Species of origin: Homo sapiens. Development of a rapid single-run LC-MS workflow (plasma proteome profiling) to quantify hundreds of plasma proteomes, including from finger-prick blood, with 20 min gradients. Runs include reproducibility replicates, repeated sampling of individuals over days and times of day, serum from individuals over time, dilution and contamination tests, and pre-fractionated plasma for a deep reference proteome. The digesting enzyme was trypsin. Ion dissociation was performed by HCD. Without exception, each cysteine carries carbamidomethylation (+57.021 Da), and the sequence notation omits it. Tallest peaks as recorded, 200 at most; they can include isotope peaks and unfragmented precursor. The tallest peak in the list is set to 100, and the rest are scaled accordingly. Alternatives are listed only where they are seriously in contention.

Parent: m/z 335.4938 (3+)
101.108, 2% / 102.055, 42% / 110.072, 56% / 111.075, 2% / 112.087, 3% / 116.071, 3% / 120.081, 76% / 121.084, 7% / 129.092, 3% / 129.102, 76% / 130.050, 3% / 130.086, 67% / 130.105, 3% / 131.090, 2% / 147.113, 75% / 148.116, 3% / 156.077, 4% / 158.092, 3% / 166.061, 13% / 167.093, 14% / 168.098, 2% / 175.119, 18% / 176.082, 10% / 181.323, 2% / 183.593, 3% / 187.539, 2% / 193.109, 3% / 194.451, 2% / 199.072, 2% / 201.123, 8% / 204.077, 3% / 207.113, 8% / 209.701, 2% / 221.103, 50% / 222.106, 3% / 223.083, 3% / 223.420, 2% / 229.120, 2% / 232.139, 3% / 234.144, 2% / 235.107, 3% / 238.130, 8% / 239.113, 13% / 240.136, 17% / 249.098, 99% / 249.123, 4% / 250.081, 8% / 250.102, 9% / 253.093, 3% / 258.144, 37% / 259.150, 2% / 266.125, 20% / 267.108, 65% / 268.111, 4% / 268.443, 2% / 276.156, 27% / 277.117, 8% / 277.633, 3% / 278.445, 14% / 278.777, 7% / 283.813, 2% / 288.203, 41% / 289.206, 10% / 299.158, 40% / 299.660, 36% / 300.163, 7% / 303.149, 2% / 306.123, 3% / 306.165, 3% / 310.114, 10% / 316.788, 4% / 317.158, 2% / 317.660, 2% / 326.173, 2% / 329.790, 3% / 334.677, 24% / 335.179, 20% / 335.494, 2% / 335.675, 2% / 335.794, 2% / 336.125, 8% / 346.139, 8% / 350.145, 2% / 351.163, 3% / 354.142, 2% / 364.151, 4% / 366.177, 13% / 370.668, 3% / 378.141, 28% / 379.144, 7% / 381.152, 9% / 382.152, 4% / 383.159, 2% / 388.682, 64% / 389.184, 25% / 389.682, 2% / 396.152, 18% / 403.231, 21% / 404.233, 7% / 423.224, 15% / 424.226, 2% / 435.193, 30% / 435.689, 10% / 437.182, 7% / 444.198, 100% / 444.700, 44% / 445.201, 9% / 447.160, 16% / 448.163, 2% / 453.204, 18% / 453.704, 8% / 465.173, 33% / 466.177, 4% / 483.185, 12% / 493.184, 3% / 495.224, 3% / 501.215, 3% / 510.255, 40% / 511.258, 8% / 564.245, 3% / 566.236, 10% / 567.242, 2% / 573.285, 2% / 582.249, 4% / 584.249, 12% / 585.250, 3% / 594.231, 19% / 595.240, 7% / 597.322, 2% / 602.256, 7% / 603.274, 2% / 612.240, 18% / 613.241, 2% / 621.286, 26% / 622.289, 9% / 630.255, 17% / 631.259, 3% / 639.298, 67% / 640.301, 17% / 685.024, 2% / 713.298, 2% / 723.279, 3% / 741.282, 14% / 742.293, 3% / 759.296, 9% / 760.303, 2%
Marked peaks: 147.113 = y1, 276.156 = y2, 423.224 = y3, 510.255 = y4, 639.298 = y5, 388.682 = y6++, 453.204 = y7++, 229.120 = b2, 366.177 = b3, 183.593 = b3++, 495.224 = b4, 582.249 = b5, 129.102 = y1-H2O, 130.086 = y1-NH3, 258.144 = y2-H2O, 621.286 = y5-H2O, 444.198 = y7-H2O++, 564.245 = b5-H2O, 201.123 = a2, 335.494 = parent+++, 207.113 = internal-SF-CO, 235.107 = internal-SF, 239.113 = internal-EH-CO, 249.098 = internal-EH-H2O, 249.123 = internal-FE-CO, 267.108 = internal-EH, 277.117 = internal-FE, 346.139 = internal-ESF-H2O, 354.142 = internal-HES, 364.151 = internal-ESF, 378.141 = internal-EHE-H2O, 396.152 = internal-EHE, 483.185 = internal-EHES, 101.108 = immonium K, 102.055 = immonium E, 110.072 = immonium H, 120.081 = immonium F, 111.075 = immonium H 13C, 121.084 = immonium F 13C, 130.105 = y1-H2O 13C, 131.090 = y1-NH3 13C, 148.116 = y1 13C, 250.102 = internal-EH-H2O 13C, 259.150 = y2-H2O 13C, 268.111 = internal-EH 13C, 379.144 = internal-EHE-H2O 13C, 389.184 = y6++ 13C, 389.682 = y6++ 13C2, 424.226 = y3 13C, 444.700 = y7-H2O++ 13C, 445.201 = y7-H2O++ 13C2, 453.704 = y7++ 13C, 511.258 = y4 13C, 622.289 = y5-H2O 13C, 640.301 = y5 13C
Best match: VEHESFEK
Assignment confidence: 99%
Elemental formula: C44H65N11O16 | Error: -1.5 ppm | Intensity explained: 63% | Bonds covered: 7 of 7 | Organism: Homo sapiens | Measured neutral mass: 1003.460 Da